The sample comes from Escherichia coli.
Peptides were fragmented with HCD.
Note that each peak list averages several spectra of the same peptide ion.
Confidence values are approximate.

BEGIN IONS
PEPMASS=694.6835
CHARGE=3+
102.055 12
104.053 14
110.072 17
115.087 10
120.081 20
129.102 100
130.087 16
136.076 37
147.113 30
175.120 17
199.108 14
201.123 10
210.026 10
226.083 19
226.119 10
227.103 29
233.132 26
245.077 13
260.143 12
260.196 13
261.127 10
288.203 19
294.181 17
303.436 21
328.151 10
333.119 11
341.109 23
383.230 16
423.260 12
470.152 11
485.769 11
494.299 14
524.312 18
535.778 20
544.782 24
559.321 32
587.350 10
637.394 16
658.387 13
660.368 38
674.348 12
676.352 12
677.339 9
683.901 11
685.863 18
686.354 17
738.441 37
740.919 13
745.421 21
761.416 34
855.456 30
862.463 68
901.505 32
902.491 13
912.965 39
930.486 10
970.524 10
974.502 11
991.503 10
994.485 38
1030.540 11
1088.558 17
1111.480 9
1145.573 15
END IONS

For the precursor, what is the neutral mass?
2081.029 Da, the result of (m/z minus 1.00728) times 3.

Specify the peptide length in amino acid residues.
20 residues.

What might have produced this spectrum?
1. MKIGVM[Oxidation]FGNPETTTGGNALK | probable

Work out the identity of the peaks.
{"147.113": "y1", "260.196": "y2", "559.321": "y6", "660.368": "y7", "761.416": "y8", "862.463": "y9", "991.503": "y10", "1088.558": "y11", "544.782": "y11++", "260.143": "b2", "676.352": "b6", "994.485": "b9", "129.102": "y1-H2O", "130.087": "y1-NH3", "535.778": "y11-H2O++", "930.486": "b9-CH4SO", "328.151": "internal PET", "102.055": "imm. E", "104.053": "imm. M", "120.081": "imm. F"}

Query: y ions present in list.
y1, y2, y6, y7, y8, y9, y10 and y11.

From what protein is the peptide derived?
Protein RecA (recA, P0A7G6), residues 198 to 217.

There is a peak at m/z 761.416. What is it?
m/z 761.416 is y8: the last 8 residues (TTGGNALK), charge 1+.